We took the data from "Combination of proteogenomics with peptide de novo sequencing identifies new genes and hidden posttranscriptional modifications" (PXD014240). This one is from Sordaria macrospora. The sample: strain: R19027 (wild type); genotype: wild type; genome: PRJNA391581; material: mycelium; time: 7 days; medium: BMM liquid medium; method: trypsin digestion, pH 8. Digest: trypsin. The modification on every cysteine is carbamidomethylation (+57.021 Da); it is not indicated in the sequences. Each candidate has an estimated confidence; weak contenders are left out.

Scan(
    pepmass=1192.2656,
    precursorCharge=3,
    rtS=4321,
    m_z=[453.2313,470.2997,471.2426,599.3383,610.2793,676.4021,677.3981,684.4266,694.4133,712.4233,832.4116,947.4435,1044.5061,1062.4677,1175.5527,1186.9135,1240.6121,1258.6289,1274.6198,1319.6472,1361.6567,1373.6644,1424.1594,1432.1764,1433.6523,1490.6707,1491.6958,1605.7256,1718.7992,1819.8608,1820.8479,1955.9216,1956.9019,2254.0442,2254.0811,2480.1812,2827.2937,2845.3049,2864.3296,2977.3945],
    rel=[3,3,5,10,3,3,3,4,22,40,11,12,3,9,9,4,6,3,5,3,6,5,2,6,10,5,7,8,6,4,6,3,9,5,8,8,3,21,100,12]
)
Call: ELLDKIPEGTPQPTVHTIDESVLDDTQELADR
Confidence: 90%
PTMs: none
Formula: C153H248N40O58
Theoretical neutral mass: 3573.7686 Da
Share of listed intensity explained: 53%
Backbone bonds with an ion: 15 of 31
From protein: 6-phosphogluconolactonase (SMACR_00174, A0A8S8ZIU3)
Position in protein: 96-127
Taxon: Sordaria macrospora
Neutral mass: 3573.775 Da
Order not shown by the fragments: E1-D4, P7-Q12, P13-V15, T26-R32
Assigned peaks: 453.2313: b4-H2O, 470.2997: internal LLDK, 471.2426: b4, 599.3383: b5, 610.2793: internal PEGTPQ, 684.4266: a6, 694.4133: b6-H2O, 712.4233: b6, 832.4116: y7, 947.4435: y8, 1062.4677: y9, 1175.5527: y10, 1274.6198: y11, 1361.6567: y12, 1432.1764: y26^2+, 1490.6707: y13, 1605.7256: y14, 1718.7992: y15, 1819.8608: y16, 1956.9019: y17, 2254.0811: y20, 2845.3049: y26-H2O